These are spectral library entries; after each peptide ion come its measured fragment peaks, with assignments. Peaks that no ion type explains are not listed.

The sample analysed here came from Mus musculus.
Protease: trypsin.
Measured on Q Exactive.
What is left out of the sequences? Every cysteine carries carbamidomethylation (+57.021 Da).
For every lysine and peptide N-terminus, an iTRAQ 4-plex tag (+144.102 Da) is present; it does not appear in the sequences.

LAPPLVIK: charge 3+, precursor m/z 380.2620
-----
	peak 145.108 / 16 "cleaved tag"
	peak 195.113 / 3 "int(PP)"
	peak 230.198 / 4 "a1"
	peak 258.193 / 7 "b1"
	peak 291.215 / 100 "y1"
	peak 301.235 / 3 "a2"
	peak 308.196 / 10 "int(PPL)"
	peak 329.230 / 66 "b2"
	peak 404.299 / 57 "y2"
	peak 426.283 / 18 "b3"
	peak 503.367 / 16 "y3"
	peak 505.326 / 5 "b4-H2O"
	peak 608.426 / 7 "a5"
	peak 636.420 / 7 "b5"
-----
Probability: 90%

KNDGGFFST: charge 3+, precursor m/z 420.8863
-----
	peak 102.055 / 6 "y1-H2O"
	peak 120.066 / 15 "y1"
	peak 120.081 / 100 "immonium F"
	peak 145.108 / 12 "cleaved tag"
	peak 189.087 / 7 "y2-H2O"
	peak 207.098 / 4 "y2"
	peak 266.179 / 3 "b2++"
	peak 323.692 / 33 "b3++"
	peak 352.203 / 22 "b4++"
	peak 380.713 / 41 "b5++"
	peak 454.248 / 3 "b6++"
	peak 531.348 / 2 "b2"
	peak 646.376 / 9 "b3"
	peak 703.399 / 5 "b4"
	peak 732.426 / 5 "a5"
	peak 760.420 / 23 "b5"
	peak 879.494 / 10 "a6"
	peak 907.488 / 3 "b6"
-----
Probability: 99%

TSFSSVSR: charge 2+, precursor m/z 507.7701
-----
	peak 112.087 / 11 "immonium R-NH3"
	peak 120.081 / 15 "immonium F"
	peak 145.109 / 64 "cleaved tag"
	peak 158.092 / 25 "y1-NH3"
	peak 175.119 / 91 "y1"
	peak 218.162 / 48 "a1"
	peak 245.124 / 35 "y2-NH3"
	peak 246.156 / 24 "b1"
	peak 262.150 / 11 "y2"
	peak 304.129 / 12 "int(SFS-H2O)"
	peak 322.139 / 7 "int(SFS)"
	peak 333.189 / 11 "b2"
	peak 344.192 / 7 "y3-NH3"
	peak 361.219 / 7 "y3"
	peak 448.251 / 14 "y4"
	peak 452.262 / 13 "a3"
	peak 480.257 / 13 "b3"
	peak 498.766 / 11 "precursor-H2O++"
	peak 517.272 / 9 "y5-H2O"
	peak 535.283 / 32 "y5"
	peak 549.279 / 16 "b4-H2O"
	peak 567.289 / 10 "b4"
	peak 636.312 / 27 "b5-H2O"
	peak 654.322 / 13 "b5"
	peak 682.352 / 26 "y6"
	peak 751.375 / 12 "y7-H2O"
	peak 769.384 / 100 "y7"
	peak 840.422 / 10 "b7"
-----
Probability: 99%

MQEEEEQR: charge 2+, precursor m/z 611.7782
-----
	peak 101.071 / 7 "immonium Q"
	peak 102.055 / 11 "immonium E"
	peak 112.087 / 6 "immonium R-NH3"
	peak 145.108 / 55 "cleaved tag"
	peak 158.092 / 21 "y1-NH3"
	peak 175.119 / 86 "y1"
	peak 240.098 / 10 "int(QE-H2O)"
	peak 241.082 / 18 "int(EE-H2O)"
	peak 248.154 / 21 "a1"
	peak 258.108 / 12 "int(QE)"
	peak 259.092 / 14 "int(EE)"
	peak 276.149 / 25 "b1"
	peak 286.151 / 28 "y2-NH3"
	peak 303.177 / 100 "y2"
	peak 369.141 / 7 "int(QEE-H2O)"
	peak 370.123 / 15 "int(EEE-H2O)"
	peak 376.213 / 7 "a2"
	peak 387.150 / 9 "int(QEE)"
	peak 388.135 / 5 "int(EEE)"
	peak 404.209 / 15 "b2"
	peak 432.220 / 26 "y3"
	peak 505.256 / 6 "a3"
	peak 516.193 / 5 "int(QEEE)"
	peak 533.251 / 33 "b3"
	peak 561.263 / 32 "y4"
	peak 602.774 / 6 "precursor-H2O++"
	peak 603.267 / 10 "precursor-NH3++"
	peak 634.299 / 7 "a4"
	peak 662.294 / 35 "b4"
	peak 672.293 / 10 "y5-H2O"
	peak 690.305 / 40 "y5"
	peak 763.342 / 6 "a5"
	peak 791.336 / 31 "b5"
	peak 801.336 / 8 "y6-H2O"
	peak 819.349 / 33 "y6"
	peak 920.380 / 19 "b6"
	peak 929.397 / 26 "y7-H2O"
	peak 930.386 / 31 "y7-NH3"
	peak 947.406 / 65 "y7"
-----
Probability: 99%